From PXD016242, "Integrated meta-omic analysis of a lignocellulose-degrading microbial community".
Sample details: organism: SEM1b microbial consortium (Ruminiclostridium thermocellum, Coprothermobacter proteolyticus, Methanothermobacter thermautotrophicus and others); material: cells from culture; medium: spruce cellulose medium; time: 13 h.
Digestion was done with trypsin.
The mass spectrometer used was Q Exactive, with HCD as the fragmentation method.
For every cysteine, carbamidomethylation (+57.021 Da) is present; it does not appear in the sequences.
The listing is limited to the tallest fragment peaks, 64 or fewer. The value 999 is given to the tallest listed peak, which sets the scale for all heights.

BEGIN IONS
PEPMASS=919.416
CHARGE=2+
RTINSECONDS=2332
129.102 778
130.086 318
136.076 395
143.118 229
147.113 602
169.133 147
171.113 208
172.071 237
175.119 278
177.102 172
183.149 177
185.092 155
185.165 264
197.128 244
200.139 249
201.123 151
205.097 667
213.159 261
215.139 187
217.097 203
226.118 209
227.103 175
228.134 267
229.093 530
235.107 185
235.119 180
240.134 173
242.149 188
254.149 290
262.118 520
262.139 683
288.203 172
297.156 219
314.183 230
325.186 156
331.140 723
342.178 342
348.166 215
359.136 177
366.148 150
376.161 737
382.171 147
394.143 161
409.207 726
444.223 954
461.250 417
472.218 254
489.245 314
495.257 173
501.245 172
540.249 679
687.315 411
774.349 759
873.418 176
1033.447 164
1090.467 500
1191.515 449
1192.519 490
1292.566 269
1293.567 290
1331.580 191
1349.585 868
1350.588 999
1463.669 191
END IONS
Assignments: 147.11 y1 +K, 262.14 y2 +D, 409.21 y3 +F, 540.25 y4 +M, 687.32 y5 +F, 774.35 y6 +S, 873.42 y7 +V, 1033.45 y8 +C, 1090.47 y9 +G, 1191.52 y10 +T, 1292.57 y11 +T, 1349.59 y12 +G, 205.10 b2 +FG, 262.12 b3 +G, 376.16 b4 +N, 489.25 b5 +L, 129.10 y1-18, 130.09 y1-17, 1331.58 y12-18, 359.14 b4-17, 472.22 b5-17, 177.10 a2, 348.17 a4, 461.25 a5, 143.12 LG-28 internal, 171.11 LG internal, 172.07 GN internal, 200.14 NL-28 internal, 217.10 SF-18 internal, 228.13 NL internal, 229.09 GGN internal, 235.11 SF internal, 342.18 GGNL internal, 366.15 SFM internal, 394.14 MFD internal, 1192.52 y10 iso1, 1293.57 y11 iso1, 1350.59 y12 iso1
Best candidate: FGGNLGTTGCVSFMFDK
Assignment confidence: almost certain, 99%
PTMs: only the fixed ones | Monoisotopic mass: 1836.8175 Da | Explained intensity: 70% | Backbone bonds with an ion: 15 of 16 | From protein: Probable transcriptional regulatory protein Cthe_2075 (Cthe_2075, A3DH53) | Protein's organism: Acetivibrio thermocellus | Neutral mass: 1836.817 Da | Stretches of unproven order: F1-G2